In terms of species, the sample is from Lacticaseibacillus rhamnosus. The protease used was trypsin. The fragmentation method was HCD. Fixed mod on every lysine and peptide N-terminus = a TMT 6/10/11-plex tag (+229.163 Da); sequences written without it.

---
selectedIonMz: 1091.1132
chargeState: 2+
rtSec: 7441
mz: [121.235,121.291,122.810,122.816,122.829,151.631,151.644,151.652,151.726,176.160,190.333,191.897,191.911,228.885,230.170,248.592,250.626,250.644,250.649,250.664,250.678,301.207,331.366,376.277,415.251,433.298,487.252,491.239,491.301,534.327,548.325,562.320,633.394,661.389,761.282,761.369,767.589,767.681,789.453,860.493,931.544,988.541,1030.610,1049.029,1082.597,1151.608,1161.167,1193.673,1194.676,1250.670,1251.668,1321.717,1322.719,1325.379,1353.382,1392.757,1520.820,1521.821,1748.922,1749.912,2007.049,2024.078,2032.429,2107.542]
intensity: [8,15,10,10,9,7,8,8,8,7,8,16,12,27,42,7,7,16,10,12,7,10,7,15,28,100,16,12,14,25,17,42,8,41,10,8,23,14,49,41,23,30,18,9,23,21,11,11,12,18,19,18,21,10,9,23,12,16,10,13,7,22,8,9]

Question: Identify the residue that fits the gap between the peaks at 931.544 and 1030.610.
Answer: The residue matching the gap of 99.066 is valine (V), residue mass 99.068.

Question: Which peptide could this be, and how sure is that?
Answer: ANFVQAQYVAAQIDGK
Confidence: very strong, 99%

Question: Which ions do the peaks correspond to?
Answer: y2 = 433.298 | b5 = 789.453 | tag ion = 230.170 | b3 = 562.320 | b4 = 661.389 | b6 = 860.493 | b7 = 988.541 | b2 = 415.251 | a3 = 534.327 | precursor-NH3++ = 1082.597 | b11 = 1392.757 | y7 = 931.544 | b10 13C = 1322.719 | b8 = 1151.608 | b9 13C = 1251.668 | y8 = 1030.610 | b10 = 1321.717 | b9 = 1250.670 | y3 = 548.325 | b12 13C = 1521.821 | y1 = 376.277 | b14 13C = 1749.912 | y9 13C = 1194.676 | b12 = 1520.820 | y9 = 1193.673 | b14 = 1748.922 | b1 = 301.207 | a4 = 633.394

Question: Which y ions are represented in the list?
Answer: y1, y2, y3, y7, y8 and y9.

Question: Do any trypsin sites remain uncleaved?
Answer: None present.

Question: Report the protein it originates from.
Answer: Glucose-6-phosphate 1-dehydrogenase (zwf, A0AAP7FYX4), residues 283 to 298.